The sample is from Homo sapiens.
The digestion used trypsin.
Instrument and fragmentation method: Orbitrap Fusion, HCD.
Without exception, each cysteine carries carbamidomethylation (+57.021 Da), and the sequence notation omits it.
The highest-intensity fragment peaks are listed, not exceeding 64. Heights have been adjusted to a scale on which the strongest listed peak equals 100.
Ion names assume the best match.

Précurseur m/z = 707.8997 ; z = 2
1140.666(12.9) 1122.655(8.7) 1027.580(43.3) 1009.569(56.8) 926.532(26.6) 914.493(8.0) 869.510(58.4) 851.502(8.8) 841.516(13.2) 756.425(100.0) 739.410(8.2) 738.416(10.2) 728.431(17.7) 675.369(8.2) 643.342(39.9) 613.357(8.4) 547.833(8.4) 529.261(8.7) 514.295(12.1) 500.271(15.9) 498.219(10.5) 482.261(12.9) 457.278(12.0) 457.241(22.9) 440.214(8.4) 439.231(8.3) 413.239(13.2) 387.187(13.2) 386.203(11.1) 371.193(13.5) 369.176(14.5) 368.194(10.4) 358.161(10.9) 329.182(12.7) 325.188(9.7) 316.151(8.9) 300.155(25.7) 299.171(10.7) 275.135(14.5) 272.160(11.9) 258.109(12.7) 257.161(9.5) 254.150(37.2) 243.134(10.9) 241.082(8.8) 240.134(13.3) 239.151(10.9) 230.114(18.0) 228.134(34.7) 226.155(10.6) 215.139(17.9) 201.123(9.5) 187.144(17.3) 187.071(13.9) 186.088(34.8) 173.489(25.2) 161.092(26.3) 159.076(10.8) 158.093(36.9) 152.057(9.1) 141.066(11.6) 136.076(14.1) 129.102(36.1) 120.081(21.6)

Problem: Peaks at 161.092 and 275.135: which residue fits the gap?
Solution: Taking the difference yields 114.043, in agreement with asparagine (N), residue mass 114.043.

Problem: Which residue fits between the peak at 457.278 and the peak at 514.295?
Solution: The spacing comes out at 57.017. That corresponds to glycine (G), residue mass 57.021.

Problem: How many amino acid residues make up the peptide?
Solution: 14 amino acid residues.

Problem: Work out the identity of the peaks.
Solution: {"y2 +AA": 161.092, "y3 +N": 275.135, "b2 +KQ": 257.161, "b4 +SL": 457.278, "b5 +G": 514.295, "b6 +E": 643.342, "b7 +L": 756.425, "b8 +I": 869.510, "b9 +G": 926.532, "b10 +T": 1027.580, "b11 +L": 1140.666, "y3-NH3": 258.109, "y4-NH3": 371.193, "y6-NH3": 529.261, "b2-H2O": 239.151, "b2-NH3": 240.134, "b7-H2O": 738.416, "b8-H2O": 851.502, "b10-H2O": 1009.569, "b11-H2O": 1122.655, "a7": 728.431, "a8": 841.516, "int(GT-H2O)": 141.066, "int(NA-CO)": 158.093, "int(GT)": 159.076, "int(NA)": 186.088, "int(GE)": 187.071, "int(TL-CO)": 187.144, "int(SL)": 201.123, "int(TL)": 215.139, "int(LN)": 228.134, "int(EL)": 243.134, "int(IGT-H2O)": 254.150, "int(IGT)": 272.160, "int(LNA)": 299.171, "int(LGE)": 300.155, "int(QSL)": 329.182, "int(QSLG)": 386.203, "int(SLGE)": 387.187, "int(LGEL)": 413.239}

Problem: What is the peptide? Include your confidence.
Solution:
1. KQSLGELIGTLNAA (confidence 0.99)

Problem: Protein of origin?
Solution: Triosephosphate isomerase (TPI1, P60174), residues 19 to 32.

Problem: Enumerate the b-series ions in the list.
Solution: b2, b4, b5, b6, b7, b8, b9, b10 and b11.

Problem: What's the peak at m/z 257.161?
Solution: Ion: b2. m/z: 257.161. Corresponds to the first 2 residues (KQ), charge 1+.